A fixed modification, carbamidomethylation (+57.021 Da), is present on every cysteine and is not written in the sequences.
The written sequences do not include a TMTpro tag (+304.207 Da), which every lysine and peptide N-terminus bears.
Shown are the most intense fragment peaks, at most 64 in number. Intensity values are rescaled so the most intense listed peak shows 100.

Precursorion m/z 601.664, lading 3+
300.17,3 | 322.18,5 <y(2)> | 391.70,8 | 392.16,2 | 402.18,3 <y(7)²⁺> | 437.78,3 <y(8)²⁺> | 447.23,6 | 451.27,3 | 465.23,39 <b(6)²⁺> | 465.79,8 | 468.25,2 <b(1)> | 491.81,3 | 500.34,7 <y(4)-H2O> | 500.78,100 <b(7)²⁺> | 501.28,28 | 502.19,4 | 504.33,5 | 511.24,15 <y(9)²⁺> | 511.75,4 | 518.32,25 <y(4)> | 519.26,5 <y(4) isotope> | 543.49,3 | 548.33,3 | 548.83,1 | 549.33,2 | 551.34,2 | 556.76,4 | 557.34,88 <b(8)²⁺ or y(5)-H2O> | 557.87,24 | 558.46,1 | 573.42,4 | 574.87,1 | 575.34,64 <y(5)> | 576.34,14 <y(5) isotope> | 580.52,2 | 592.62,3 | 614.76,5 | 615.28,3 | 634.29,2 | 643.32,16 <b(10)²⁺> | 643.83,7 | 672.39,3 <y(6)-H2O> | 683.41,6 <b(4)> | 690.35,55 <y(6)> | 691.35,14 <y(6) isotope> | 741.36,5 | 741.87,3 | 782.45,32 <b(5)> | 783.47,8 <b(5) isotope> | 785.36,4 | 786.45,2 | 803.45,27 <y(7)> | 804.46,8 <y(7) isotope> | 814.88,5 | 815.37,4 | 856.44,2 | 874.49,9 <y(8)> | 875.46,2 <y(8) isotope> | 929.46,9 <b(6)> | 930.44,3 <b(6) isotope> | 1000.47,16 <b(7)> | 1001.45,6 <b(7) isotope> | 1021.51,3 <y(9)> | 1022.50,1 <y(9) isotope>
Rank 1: YGTGVFAIDGPVFR - near certain, 99%
PTMs: only the fixed ones
Elemental formula: C79[13C]7H128N18[15N]2O22
Theoretical neutral mass: 1801.9688 Da
Share of listed intensity explained: 78%
Cleavages seen: 9 of 13
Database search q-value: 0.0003
Species: Streptomyces formicae

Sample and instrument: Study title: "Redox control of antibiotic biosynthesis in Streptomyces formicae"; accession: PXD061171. The sample was obtained from Streptomyces formicae. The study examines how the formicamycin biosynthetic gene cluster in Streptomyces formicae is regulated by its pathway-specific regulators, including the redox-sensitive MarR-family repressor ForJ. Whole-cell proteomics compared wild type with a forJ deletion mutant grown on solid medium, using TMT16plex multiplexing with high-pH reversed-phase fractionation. Conditions of this sample: material: whole-cell biomass; medium: SFM agar; time: 5 days growth. The digesting enzyme was trypsin. How were the spectra acquired? On Orbitrap Eclipse, using CID. Low-resolution MS/MS; allow 0.5 m/z on fragment masses.